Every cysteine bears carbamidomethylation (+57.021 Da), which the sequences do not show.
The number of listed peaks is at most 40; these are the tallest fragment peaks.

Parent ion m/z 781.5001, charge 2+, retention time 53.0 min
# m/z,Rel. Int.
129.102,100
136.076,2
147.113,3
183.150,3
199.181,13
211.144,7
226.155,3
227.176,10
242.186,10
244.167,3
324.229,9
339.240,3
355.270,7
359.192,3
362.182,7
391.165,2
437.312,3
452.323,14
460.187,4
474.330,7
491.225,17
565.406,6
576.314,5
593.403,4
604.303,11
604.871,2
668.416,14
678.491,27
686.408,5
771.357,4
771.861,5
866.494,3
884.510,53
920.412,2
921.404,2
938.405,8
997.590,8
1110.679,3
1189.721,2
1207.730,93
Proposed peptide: ILKPLLPTPDLTLK
Certainty: 99%
Calculated mass: 1560.9855 Da
Precursor error: +0.1 ppm
Bond coverage: 8 of 13
Annotated peaks: y1-H2O (129.10); y11 (1207.73); y8 (884.51); b6 (678.49); y12^2 (668.42); b4 (452.32); a2 (199.18); y2-H2O (242.19); b2 (227.18); internal PLL (324.23); y9 (997.59); b3 (355.27); internal PL (211.14); y4 (474.33); b5 (565.41); y6 (686.41); y8-H2O (866.49); y1 (147.11); internal PL-CO (183.15); y10 (1110.68); internal LKP (339.24); internal KP (226.16); y11-H2O (1189.72)

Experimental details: Organism(s): Homo sapiens. The fragments were produced by HCD.